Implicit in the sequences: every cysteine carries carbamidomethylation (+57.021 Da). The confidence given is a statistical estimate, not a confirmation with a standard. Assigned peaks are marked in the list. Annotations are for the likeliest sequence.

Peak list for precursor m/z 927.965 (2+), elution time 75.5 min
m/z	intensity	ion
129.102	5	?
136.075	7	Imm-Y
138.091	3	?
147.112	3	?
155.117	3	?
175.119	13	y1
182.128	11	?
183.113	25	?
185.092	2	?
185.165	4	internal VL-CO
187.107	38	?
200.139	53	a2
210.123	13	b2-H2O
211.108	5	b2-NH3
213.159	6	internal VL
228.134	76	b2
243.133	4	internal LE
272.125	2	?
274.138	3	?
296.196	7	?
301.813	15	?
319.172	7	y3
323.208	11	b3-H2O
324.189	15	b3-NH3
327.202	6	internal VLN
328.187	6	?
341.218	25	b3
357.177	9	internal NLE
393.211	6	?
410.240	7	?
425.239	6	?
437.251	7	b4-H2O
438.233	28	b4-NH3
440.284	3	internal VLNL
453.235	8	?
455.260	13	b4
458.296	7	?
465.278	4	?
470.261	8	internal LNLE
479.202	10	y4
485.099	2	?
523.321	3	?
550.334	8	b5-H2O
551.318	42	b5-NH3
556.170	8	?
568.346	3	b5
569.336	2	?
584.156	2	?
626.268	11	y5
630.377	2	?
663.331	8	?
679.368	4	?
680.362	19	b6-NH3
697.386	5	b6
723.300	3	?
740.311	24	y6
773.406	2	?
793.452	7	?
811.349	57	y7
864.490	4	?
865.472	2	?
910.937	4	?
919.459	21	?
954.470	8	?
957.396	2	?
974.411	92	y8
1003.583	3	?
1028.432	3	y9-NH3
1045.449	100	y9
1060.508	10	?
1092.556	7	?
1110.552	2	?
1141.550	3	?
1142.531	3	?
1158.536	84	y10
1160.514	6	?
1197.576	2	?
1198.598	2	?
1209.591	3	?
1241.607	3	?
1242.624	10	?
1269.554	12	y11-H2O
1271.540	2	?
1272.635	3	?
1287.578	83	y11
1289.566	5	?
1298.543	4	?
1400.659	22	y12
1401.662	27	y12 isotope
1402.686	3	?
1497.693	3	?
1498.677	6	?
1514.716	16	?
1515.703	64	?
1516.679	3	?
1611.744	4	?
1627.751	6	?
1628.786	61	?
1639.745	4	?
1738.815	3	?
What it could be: {"QVLNLELAYANFCGSR": "99%"}
Modifications: only the fixed ones | Monoisotopic mass: 1853.9094 Da | Intensity explained: 65%

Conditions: The origin of the sample is Sordaria macrospora. Peptides were produced with trypsin as the protease.